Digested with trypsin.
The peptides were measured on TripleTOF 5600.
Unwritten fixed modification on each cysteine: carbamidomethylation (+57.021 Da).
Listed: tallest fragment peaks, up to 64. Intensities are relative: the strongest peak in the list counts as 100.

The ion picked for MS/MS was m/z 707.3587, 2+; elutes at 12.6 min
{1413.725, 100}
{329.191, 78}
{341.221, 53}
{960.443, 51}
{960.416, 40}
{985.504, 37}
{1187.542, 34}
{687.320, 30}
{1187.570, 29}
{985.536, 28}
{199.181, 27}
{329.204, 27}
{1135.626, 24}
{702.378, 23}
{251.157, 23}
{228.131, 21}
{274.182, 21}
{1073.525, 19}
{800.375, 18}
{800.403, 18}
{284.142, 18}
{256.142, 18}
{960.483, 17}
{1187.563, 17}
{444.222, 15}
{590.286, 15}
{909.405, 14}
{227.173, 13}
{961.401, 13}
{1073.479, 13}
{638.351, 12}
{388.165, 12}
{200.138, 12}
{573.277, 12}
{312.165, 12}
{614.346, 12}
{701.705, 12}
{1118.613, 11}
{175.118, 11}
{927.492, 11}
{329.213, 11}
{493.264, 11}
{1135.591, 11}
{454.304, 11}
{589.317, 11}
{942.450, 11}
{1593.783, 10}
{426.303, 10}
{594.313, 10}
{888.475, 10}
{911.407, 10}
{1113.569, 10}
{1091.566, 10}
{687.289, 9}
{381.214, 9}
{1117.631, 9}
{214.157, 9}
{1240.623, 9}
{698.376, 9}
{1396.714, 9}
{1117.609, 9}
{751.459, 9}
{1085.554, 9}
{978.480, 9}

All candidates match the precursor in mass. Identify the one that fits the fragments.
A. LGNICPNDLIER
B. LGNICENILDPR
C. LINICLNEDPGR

LINICLNEDPGR, listed as C.

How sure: 0.99
Fragment ions: 175.12 y1+ | 199.18 a2+ | 227.17 b2+ | 312.17 y3-NH3+ | 329.19 y3+ | 341.22 b3+ | 388.17 internal-NIC | 444.22 y4+ | 454.30 b4+ | 800.40 y7+ | 960.42 y8+ | 1073.53 y9+ | 1187.54 y10+